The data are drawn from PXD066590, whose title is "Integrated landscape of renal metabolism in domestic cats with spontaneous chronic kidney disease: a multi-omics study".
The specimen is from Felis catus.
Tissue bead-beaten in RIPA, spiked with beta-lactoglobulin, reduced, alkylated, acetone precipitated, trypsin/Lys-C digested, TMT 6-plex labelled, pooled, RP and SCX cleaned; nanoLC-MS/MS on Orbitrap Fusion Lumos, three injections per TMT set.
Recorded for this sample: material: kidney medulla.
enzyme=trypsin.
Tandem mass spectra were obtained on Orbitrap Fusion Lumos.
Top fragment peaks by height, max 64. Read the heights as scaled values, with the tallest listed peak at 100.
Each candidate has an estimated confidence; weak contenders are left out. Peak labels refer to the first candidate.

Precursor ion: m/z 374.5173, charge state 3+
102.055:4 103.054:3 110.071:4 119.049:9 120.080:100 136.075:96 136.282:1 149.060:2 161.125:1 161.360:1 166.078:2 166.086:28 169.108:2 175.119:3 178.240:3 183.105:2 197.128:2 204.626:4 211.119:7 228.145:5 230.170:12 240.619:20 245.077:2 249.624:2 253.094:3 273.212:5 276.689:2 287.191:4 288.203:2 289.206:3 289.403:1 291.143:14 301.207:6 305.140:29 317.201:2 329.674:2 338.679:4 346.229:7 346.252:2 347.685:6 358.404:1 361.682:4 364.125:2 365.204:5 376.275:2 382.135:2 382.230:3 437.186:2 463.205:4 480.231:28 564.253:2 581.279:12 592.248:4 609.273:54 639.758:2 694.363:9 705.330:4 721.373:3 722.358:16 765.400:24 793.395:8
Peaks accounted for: 166.086 -> y1 +F, 228.145 -> b2 +AR, 365.204 -> b3 +H, 183.105 -> b3(2+), 480.231 -> b4 +D, 240.619 -> b4(2+), 609.273 -> b5 +E, 305.140 -> b5(2+), 722.358 -> b6 +L, 361.682 -> b6(2+), 793.395 -> b7 +A, 211.119 -> b2-NH3, 463.205 -> b4-NH3, 592.248 -> b5-NH3, 705.330 -> b6-NH3, 581.279 -> a5, 694.363 -> a6, 765.400 -> a7, 245.077 -> int DE, 253.094 -> int HD, 364.125 -> int HDE-H2O, 382.135 -> int HDE, 102.055 -> Imm-E, 110.071 -> Imm-H, 120.080 -> Imm-F, 136.075 -> Imm-Y
Rank 1: ARHDELAYF
Confidence in the match: very strong, 99%
Runners-up: n/a
Elemental formula: C51H72N14O15
Calculated mass: 1120.5302 Da
Precursor error: -0.1 ppm
Explained intensity: 79%
Bonds covered: 7 of 8
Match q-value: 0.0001
Measured neutral mass: 1120.530 Da
Residues whose order the peaks leave open: A1-R2